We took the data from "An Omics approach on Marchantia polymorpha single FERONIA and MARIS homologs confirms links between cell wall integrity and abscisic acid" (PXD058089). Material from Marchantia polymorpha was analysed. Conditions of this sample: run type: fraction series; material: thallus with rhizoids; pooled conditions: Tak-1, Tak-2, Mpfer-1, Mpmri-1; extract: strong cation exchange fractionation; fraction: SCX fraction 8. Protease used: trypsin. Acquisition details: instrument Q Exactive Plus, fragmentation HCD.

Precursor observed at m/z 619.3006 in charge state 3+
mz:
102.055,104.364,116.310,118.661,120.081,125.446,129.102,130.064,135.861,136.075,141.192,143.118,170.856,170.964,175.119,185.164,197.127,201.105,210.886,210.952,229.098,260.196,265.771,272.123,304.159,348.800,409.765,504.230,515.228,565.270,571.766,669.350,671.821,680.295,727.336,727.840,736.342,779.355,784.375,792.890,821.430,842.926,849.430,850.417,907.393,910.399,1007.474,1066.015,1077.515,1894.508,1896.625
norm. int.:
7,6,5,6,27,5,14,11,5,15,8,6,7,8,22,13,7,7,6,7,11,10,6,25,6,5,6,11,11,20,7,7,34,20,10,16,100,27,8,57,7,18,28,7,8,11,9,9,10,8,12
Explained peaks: none
Putative peptide: none found